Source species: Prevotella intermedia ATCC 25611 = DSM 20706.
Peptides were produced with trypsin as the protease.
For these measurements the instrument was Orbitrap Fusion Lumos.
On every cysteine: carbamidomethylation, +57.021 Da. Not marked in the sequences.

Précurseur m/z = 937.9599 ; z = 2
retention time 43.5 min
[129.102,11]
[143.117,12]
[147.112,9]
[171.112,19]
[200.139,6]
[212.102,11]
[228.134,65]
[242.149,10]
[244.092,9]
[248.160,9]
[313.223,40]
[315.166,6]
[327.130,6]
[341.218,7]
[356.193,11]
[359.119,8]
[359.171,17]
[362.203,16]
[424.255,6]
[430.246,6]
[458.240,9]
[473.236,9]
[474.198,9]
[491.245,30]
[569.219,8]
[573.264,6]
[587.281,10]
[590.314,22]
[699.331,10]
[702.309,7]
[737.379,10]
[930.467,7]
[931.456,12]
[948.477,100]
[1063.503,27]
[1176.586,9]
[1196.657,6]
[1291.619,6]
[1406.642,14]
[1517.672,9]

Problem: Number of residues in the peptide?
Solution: Number of residues: 17.

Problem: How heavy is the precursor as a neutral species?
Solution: The neutral mass is 1873.905 Da, from (m/z − 1.00728) × 2.

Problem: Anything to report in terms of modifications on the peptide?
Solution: No modifications to list.

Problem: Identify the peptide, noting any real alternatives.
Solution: IGGLQDDIDPNFVENTK
Reliability: 99%

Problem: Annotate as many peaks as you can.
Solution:
- y1, 147.112
- y2, 248.160
- y3, 362.203
- y4, 491.245
- y5, 590.314
- y6, 737.379
- y8, 948.477
- y9, 1063.503
- y10, 1176.586
- y11, 1291.619
- y12, 1406.642
- b2, 171.112
- b3, 228.134
- b4, 341.218
- b7, 699.331
- y1-H2O, 129.102
- y4-H2O, 473.236
- y8-H2O, 930.467
- y8-NH3, 931.456
- y13-NH3, 1517.672
- a2, 143.117
- a3, 200.139
- a4, 313.223
- internal PN, 212.102
- internal LQ, 242.149
- internal QD, 244.092
- internal DPN, 327.130
- internal GGLQ, 356.193
- internal QDD, 359.119
- internal PNF, 359.171
- internal PNFV, 458.240
- internal DPNF, 474.198
- internal PNFVE, 587.281

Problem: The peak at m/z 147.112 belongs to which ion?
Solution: The signal at m/z 147.112 corresponds to y1, namely the last residue (K), charge 1+.